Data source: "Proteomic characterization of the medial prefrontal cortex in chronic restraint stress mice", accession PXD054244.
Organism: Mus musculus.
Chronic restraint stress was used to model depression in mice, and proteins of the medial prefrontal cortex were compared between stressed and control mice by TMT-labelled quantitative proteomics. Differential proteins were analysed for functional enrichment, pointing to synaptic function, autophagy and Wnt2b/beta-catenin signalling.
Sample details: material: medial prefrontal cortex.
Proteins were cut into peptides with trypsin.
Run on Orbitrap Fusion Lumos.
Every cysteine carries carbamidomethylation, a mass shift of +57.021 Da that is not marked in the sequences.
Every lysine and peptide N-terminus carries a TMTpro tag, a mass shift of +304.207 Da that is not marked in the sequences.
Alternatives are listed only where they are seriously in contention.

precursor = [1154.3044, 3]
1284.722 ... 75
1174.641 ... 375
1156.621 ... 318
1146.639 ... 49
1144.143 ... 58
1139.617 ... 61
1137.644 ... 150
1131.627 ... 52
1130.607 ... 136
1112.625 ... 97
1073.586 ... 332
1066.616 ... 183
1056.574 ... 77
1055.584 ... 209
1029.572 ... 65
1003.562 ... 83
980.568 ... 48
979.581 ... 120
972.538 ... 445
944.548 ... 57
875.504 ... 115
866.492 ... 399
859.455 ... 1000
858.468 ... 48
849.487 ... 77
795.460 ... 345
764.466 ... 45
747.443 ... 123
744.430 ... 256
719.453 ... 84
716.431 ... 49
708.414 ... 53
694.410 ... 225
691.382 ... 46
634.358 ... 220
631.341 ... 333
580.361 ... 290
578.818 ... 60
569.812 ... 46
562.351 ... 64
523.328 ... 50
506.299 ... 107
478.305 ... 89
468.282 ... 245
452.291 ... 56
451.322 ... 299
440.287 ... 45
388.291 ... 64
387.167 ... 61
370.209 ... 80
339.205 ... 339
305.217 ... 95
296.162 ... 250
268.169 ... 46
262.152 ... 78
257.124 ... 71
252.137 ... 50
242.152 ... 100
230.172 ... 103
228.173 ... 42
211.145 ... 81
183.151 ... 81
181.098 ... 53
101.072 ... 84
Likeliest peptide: YYLDITTPPTPLQLQQFASLATNEK (confidence 99%)
Formula: C147[13C]14H252N32[15N]4O47
Monoisotopic mass: 3459.8787 Da
Precursor mass error: +3.7 ppm
Share of listed intensity explained: 79%
Backbone bonds with an ion: 16 of 24
Protein's organism: Mus musculus
Observed mass: 3459.891 Da
Identified fragments:
b4	859.455
b5	972.538
y5	866.492
b7	1174.641
y4	795.460
int(PLQ)	339.205
b2	631.341
b6	1073.586
b7-H2O	1156.621
y1	451.322
y2	580.361
b3	744.430
int(TPP)	296.162
b1	468.282
y3	694.410
y9-NH3 2+	634.358
b6-H2O	1055.584
y7	1066.616
y8	1137.644
y6	979.581
int(PPTPL)	506.299
int(LQ)	242.152
tag ion	305.217
immonium Q	101.072
int(PL)	211.145
int(PL-CO)	183.151
int(QLQ)	370.209
y9	1284.722
int(QQ)	257.124
y2-H2O	562.351
y18 2+	1144.143
a5	944.548
int(PLQL)	452.291
a3	716.431
a7	1146.639
a1	440.287